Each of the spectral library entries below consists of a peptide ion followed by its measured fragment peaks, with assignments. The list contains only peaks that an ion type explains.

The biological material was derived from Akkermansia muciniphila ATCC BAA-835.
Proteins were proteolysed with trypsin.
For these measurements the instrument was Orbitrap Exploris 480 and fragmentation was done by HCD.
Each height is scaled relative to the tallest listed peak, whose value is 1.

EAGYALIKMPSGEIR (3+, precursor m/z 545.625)
<peaks>
1143.655, 0.018 "y10+"
1030.578, 0.074 "y9+"
959.501, 0.024 "b9-H2O+"
917.488, 0.257 "y8+"
789.393, 0.374 "y7+"
771.385, 0.028 "y7-H2O+"
753.406, 0.027 "y14++"
717.891, 0.081 "y13++"
700.368, 0.024 "b7-H2O+"
689.385, 0.017 "y12++"
658.352, 1.000 "y6+"
641.328, 0.030 "y6-NH3+"
640.345, 0.040 "y6-H2O+"
607.851, 0.193 "y11++"
605.300, 0.027 "b6+"
587.283, 0.111 "b6-H2O+"
572.333, 0.070 "y10++"
561.300, 0.150 "y5+"
515.790, 0.080 "y9++"
486.312, 0.048 "int LIKM"
474.271, 0.062 "y4+"
474.198, 0.242 "b5-H2O+"
459.248, 0.122 "y8++"
426.307, 0.020 "int ALIK"
405.216, 0.054 "int GYAL"
403.161, 0.191 "b4-H2O+"
395.200, 0.024 "y7++"
373.226, 0.030 "int IKM"
371.156, 0.019 "int PSGE"
355.272, 0.019 "int LIK"
329.679, 0.148 "y6++"
298.213, 0.028 "int ALI"
292.129, 0.122 "int AGY"
288.203, 0.118 "y2+"
242.187, 0.109 "int IK"
235.108, 0.022 "int YA"
221.092, 0.049 "int GY"
201.086, 0.037 "b2+"
193.097, 0.141 "int GY-CO"
185.128, 0.050 "int AL"
183.076, 0.119 "b2-H2O+"
175.119, 0.050 "y1+"
173.092, 0.133 "a2+"
157.134, 0.024 "int AL-CO"
136.076, 0.453 "immonium Y"
104.053, 0.109 "immonium M"
102.055, 0.066 "a1+"
</peaks>
Match confidence: confident